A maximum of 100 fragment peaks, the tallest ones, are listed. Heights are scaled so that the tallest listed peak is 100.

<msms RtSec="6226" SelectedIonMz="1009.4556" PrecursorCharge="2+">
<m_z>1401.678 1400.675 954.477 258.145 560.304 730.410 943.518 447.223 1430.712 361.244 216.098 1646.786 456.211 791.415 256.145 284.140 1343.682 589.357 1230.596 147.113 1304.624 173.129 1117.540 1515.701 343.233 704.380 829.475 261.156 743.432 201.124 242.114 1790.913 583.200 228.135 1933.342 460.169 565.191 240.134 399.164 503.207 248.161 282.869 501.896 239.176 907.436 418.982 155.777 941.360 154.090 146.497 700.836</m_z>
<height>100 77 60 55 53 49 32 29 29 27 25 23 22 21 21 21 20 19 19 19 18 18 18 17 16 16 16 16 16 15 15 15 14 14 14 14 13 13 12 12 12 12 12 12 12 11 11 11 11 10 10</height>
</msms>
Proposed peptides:
1. GTTNEDPWYYSDEVLTK - 99%
Modified residues: none; Chemical formula: C90H128N20O33; Calculated mass: 2016.8953 Da; Matched intensity: 41%; Protein match: Uncharacterized protein (A0A671Y9Q5); Residues: 463-479; Stretches of unproven order: G1-E5, P7-W8, E13-V14
Interpreted peaks: y1 147.113 | y2 248.161 | y3 361.244 | y5 589.357 | y6 704.380 | y7 791.415 | y8 954.477 | y9 1117.540 | y11 1400.675 | y11^2+ 700.836 | y12 1515.701 | b5 503.207 | y3-18 343.233 | b3-18 242.114 | DPW internal 399.164 | TNED internal 460.169 | y11 isotope 1401.678
Probably mixed in: SLGLSESGEDVNVGILADGGK/2 at m/z 1009.01, with b2 201.124 | b3 258.145 | y3 261.156 | y5 447.223 | y6 560.304 | y8 730.410 | y9 829.475 | y10 943.518 | y14 1343.682 | y15 1430.712 | y17 1646.786

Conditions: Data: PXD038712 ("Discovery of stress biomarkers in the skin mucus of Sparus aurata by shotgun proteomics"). This sample is of Sparus aurata origin. Sample details: material: skin mucus; treatment: hypoxia. The protease here was trypsin. Measurements were performed with Q Exactive as the instrument.